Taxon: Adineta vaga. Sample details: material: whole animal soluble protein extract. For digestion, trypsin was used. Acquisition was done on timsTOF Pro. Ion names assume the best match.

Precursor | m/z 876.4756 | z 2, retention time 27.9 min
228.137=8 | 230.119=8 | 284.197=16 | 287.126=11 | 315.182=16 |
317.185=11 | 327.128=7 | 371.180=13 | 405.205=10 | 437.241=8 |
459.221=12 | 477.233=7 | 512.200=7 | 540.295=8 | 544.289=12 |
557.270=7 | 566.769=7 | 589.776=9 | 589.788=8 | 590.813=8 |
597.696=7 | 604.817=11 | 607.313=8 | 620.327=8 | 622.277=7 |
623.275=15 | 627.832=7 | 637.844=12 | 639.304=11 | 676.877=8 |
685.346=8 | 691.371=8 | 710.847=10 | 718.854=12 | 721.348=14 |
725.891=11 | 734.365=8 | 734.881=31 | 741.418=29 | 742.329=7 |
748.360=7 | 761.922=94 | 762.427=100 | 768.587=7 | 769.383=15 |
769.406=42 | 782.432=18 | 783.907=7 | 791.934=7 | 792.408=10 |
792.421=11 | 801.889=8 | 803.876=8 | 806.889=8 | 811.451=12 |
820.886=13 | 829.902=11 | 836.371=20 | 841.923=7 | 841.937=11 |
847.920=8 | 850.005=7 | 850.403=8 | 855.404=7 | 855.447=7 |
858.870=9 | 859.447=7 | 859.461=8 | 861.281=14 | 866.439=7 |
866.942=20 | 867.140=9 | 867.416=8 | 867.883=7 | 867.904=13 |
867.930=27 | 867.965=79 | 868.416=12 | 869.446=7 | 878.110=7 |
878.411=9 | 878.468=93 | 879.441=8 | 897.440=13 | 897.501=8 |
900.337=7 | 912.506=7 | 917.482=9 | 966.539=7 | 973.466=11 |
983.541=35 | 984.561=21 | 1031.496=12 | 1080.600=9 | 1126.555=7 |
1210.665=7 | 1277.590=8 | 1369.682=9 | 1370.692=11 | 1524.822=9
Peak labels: [(544.289, "y4"), (769.406, "y6"), (897.501, "y7"), (1126.555, "y9"), (627.832, "y10^2+"), (1369.682, "y11"), (685.346, "y11^2+"), (734.881, "y12^2+"), (284.197, "b3"), (741.418, "b7"), (855.447, "b8"), (983.541, "b9"), (1080.600, "b10"), (761.922, "b13^2+"), (782.432, "y13-H2O^2+"), (966.539, "b9-NH3"), (867.965, "precursor-NH3^2+"), (540.295, "int KPQW"), (762.427, "b13^2+ M+1"), (1370.692, "y11 M+1")]
Peptide: AVLVDKDNKPQWKPN (prob. 99%)
PTMs: none
Formula: C79H126N22O23
Theoretical neutral mass: 1750.9366 Da
Precursor mass error: +0.0 ppm
Share of listed intensity explained: 38%
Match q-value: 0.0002
Peptide ends: one end was not made by the enzyme
Residues the ladder does not order: A1-L3, W12-K13, P14-N15